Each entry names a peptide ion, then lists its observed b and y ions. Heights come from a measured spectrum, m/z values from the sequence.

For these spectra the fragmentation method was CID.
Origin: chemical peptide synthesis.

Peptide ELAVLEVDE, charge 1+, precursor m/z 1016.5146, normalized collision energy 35
362.156 3 y3
413.239 9 b4
491.198 2 y4
526.324 11 b5
604.282 18 y5
655.366 53 b6
703.351 8 y6
754.435 100 b7
774.388 10 y7
869.461 74 b8
887.472 4 y8

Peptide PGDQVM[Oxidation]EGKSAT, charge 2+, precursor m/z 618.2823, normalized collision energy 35
191.103 2 y2
270.108 18 b3
398.167 18 b4
406.230 4 y4
463.251 22 y5
479.719 13 b9^2+
497.235 37 b5
523.235 41 b10^2+
541.245 9 y10^2+
558.753 100 b11^2+
569.756 21 y11^2+
592.294 21 y6
644.271 32 b6
739.329 43 y7
773.313 27 b7
830.335 19 b8
838.398 14 y8
958.430 43 b9
966.456 14 y9
1081.483 5 y10
1116.499 6 b11
1138.505 5 y11

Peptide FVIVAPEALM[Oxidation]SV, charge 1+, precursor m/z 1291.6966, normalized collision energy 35
530.334 3 b5
536.275 3 y5
627.386 4 b6
756.429 4 b7
762.370 100 y7
827.466 16 b8
833.407 60 y8
932.476 16 y9
940.550 36 b9
1045.560 17 y10
1087.586 48 b10
1174.618 45 b11

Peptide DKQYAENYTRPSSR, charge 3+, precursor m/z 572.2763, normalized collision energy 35
244.129 5 b2
372.188 6 b3
433.728 2 y7^2+
446.236 3 y4
490.749 16 y8^2+
555.270 12 y9^2+
590.789 18 y10^2+
635.297 1 b10^2+
672.321 100 y11^2+
727.339 28 b12^2+
735.331 2 b6
736.350 60 y12^2+

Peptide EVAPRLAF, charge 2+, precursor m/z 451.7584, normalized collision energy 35
166.086 85 y1
229.118 12 b2
237.123 15 y2
253.658 3 y4^2+
277.158 2 b5^2+
300.155 5 b3
302.184 62 y5^2+
337.703 42 y6^2+
350.207 6 y3
369.219 48 b7^2+
387.237 2 y7^2+
506.309 9 y4
603.361 100 y5
674.398 35 y6
737.430 11 b7

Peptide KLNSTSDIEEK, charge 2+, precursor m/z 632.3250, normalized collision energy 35
242.186 8 b2
276.155 38 y2
356.229 3 b3
373.688 1 b7^2+
405.198 9 y3
443.261 3 b4
518.282 79 y4
544.309 5 b5
559.272 4 b10^2+
568.278 2 y10^2+
720.341 21 y6
746.368 77 b7
821.389 22 y7
859.452 21 b8
908.421 35 y8
988.495 86 b9
1022.464 100 y9
1117.537 34 b10
1135.548 84 y10

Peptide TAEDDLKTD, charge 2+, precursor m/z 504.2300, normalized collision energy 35
173.092 23 b2
235.092 15 y2
302.135 9 b3
363.187 20 y3
387.187 1 b7^2+
417.162 10 b4
418.188 11 y7^2+
437.711 4 b8^2+
453.706 5 y8^2+
476.271 18 y4
532.189 9 b5
591.298 20 y5
645.273 16 b6
706.325 38 y6
773.368 21 b7
835.368 100 y7
874.415 10 b8
906.405 3 y8

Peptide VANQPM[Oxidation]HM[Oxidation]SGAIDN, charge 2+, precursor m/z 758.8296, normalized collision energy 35
248.088 3 y2
361.172 7 y3
413.214 6 b4
504.200 4 y9^2+
543.229 3 b10^2+
552.726 1 y10^2+
576.262 3 y6
578.747 20 b11^2+
635.289 55 b12^2+
657.302 3 b6
673.777 13 y12^2+
692.803 100 b13^2+
709.295 7 y13^2+
723.298 7 y7
860.357 2 y8
941.397 4 b8
1028.429 5 b9
1085.450 4 b10
1104.445 26 y10
1156.487 19 b11
1269.571 12 b12

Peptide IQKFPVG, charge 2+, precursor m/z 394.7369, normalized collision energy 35
175.108 3 y2
242.150 38 b2
272.160 6 y3
307.687 7 b5^2+
338.195 7 y6^2+
357.221 63 b6^2+
370.245 3 b3
419.229 8 y4
517.313 5 b4
547.324 100 y5
614.366 3 b5
675.382 28 y6

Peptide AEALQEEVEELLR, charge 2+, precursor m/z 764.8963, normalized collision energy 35
272.124 20 b3
288.203 17 y2
379.724 1 y6^2+
385.208 17 b4
401.287 20 y3
513.267 17 b5
530.330 44 y4
572.796 9 y9^2+
629.338 18 y10^2+
642.309 18 b6
659.372 66 y5
664.856 25 y11^2+
729.378 2 y12^2+
758.441 25 y6
771.352 1 b7
870.420 31 b8
887.483 55 y7
999.463 21 b9
1016.526 100 y8
1128.505 21 b10
1144.584 79 y9
1241.590 22 b11
1257.668 16 y10
1328.706 12 y11
1354.674 19 b12

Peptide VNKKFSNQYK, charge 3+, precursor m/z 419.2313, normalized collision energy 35
147.113 3 y1
214.119 9 b2
235.658 2 b4^2+
309.192 5 b5^2+
310.176 4 y2
342.214 2 b3
352.708 2 b6^2+
393.693 8 y6^2+
409.730 3 b7^2+
438.235 3 y3
457.740 19 y7^2+
470.309 3 b4
473.759 5 b8^2+
521.788 54 y8^2+
552.278 11 y4
555.291 17 b9^2+
578.809 100 y9^2+
617.377 1 b5
639.310 13 y5
786.378 15 y6
914.473 10 y7

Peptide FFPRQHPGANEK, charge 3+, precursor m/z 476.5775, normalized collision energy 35
295.144 5 b2
308.158 36 y6^2+
407.211 10 b6^2+
455.738 2 b7^2+
461.235 2 y4
518.257 7 y5
519.767 6 b9^2+
567.294 100 y10^2+
576.789 3 b10^2+
615.310 16 y6
640.828 13 y11^2+
676.357 1 b5
813.415 20 b6

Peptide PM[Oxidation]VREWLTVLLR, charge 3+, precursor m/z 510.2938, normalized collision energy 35
175.119 3 y1
245.095 8 b2
288.203 1 y2
344.164 2 b3
450.787 1 y7^2+
464.739 1 b7^2+
500.265 3 b4
593.359 24 y9^2+
621.339 1 b10^2+
629.308 1 b5
642.893 100 y10^2+
677.881 5 b11^2+
716.411 31 y11^2+